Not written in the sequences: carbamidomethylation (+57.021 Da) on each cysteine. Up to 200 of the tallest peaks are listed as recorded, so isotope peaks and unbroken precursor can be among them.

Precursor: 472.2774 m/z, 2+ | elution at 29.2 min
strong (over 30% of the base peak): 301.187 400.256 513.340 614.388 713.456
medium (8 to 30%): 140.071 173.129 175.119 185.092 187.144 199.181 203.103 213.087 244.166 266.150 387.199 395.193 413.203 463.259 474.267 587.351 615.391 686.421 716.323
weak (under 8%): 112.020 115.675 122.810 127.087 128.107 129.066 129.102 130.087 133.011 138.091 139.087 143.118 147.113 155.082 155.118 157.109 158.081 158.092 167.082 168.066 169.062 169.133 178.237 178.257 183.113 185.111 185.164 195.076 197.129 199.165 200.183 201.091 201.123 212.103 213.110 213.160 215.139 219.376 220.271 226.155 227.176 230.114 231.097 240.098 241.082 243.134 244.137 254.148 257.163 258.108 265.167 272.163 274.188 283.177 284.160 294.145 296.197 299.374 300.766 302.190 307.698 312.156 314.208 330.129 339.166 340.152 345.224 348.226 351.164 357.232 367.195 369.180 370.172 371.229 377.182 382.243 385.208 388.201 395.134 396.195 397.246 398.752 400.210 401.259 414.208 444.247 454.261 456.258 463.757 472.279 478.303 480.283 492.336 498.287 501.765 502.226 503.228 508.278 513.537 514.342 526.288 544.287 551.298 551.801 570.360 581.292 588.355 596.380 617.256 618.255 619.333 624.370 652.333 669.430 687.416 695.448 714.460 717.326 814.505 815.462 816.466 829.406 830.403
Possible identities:
#1 ETVTIVGPK - possible
#2 ETVTLVGPK - possible
The I/L forms fit the peaks equally well.
Fragment matches under the best match:
147.113,y1 +K
244.166,y2 +P
301.187,y3 +G
400.256,y4 +V
513.340,y5 +I
614.388,y6 +T
307.698,y6++
713.456,y7 +V
357.232,y7++
814.505,y8 +T
231.097,b2 +ET
129.102,y1-H2O
130.087,y1-NH3
226.155,y2-H2O
283.177,y3-H2O
284.160,y3-NH3
382.243,y4-H2O
596.380,y6-H2O
695.448,y7-H2O
348.226,y7-H2O++
398.752,y8-H2O++
213.087,b2-H2O
312.156,b3-H2O
413.203,b4-H2O
526.288,b5-H2O
203.103,a2
472.279,p++
127.087,int. GP-CO
155.082,int. GP
173.129,int. TV-CO
183.113,int. TV-H2O
185.164,int. IV-CO
187.144,int. TI-CO
197.129,int. TI-H2O
201.123,int. TV
213.160,int. IV
215.139,int. TI
254.148,int. VGP
296.197,int. VTI-H2O
314.208,int. VTI
371.229,int. TIVG
302.190,y3 isotope
401.259,y4 isotope
414.208,b4-H2O isotope
514.342,y5 isotope
615.391,y6 isotope
714.460,y7 isotope
Another precursor seems to contribute: QEVLEAVR (2+, m/z 472.26): y1 175.119, b2 258.108, y2 274.188, y3 345.224, y4 474.267, y5 587.351, y6 686.421, y7 815.462

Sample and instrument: The sample originates from Moorella thermoacetica ATCC 39073. Proteins extracted with 1% SDS and 8 M urea, sonicated, trypsin digested, C18 spin column cleanup; EASY-nano-LC 1200 coupled to Orbitrap Fusion Lumos, DDA, label-free. The enzyme used for digestion was trypsin. Tandem mass spectra were obtained on Orbitrap Fusion Lumos by means of HCD fragmentation.